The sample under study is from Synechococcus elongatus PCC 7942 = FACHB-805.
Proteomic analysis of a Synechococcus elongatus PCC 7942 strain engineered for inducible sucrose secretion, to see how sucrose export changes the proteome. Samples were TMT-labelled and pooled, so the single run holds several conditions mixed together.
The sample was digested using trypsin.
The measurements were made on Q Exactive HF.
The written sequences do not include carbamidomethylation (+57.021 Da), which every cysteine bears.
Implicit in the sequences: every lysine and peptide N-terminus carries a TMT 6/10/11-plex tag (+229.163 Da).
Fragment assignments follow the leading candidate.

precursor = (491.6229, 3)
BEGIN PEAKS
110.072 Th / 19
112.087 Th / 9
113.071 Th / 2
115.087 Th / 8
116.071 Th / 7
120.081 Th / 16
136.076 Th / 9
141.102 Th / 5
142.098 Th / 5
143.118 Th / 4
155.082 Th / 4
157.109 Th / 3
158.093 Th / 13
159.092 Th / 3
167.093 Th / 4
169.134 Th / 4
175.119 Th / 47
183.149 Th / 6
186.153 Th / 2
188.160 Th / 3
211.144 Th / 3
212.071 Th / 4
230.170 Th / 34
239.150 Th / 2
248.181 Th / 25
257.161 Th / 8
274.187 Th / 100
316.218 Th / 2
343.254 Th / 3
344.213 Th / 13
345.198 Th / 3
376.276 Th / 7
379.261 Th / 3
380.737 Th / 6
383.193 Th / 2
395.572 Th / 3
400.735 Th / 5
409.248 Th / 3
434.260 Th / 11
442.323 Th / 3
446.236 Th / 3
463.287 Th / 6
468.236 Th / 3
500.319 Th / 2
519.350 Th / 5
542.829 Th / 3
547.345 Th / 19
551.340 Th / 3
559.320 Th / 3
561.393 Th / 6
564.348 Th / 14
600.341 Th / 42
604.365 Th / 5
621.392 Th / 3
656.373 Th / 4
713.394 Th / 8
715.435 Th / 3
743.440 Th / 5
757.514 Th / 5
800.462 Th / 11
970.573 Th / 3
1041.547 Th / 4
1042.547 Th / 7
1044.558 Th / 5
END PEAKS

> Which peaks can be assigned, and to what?
175.119 [y1 +R] | 274.187 [y2 +V] | 446.236 [y4 +GD] | 559.320 [y5 +L] | 656.373 [y6 +P] | 713.394 [y7 +G] | 344.213 [b1 +N] | 604.365 [b3 +FI] | 380.737 [b4^2 +R] | 409.248 [b5^2 +G] | 542.829 [b8^2 +PLG] | 600.341 [b9^2 +D] | 157.109 [y1-H2O] | 158.093 [y1-NH3] | 257.161 [y2-NH3] | 743.440 [b4-NH3] | 800.462 [b5-NH3] | 400.735 [b5-NH3^2] | 316.218 [a1] | 463.287 [a2] | 155.082 [internal GP] | 183.149 [internal PL-CO] | 211.144 [internal PL] | 383.193 [internal PLGD] | 112.087 [immonium R-NH3] | 120.081 [immonium F] | 230.170 [cleaved tag]

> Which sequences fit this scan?
NFIRGPLGDVR - 99%

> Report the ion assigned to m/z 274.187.
The peak at m/z 274.187 comes from y2, that is, the last 2 residues (VR), charge 1+.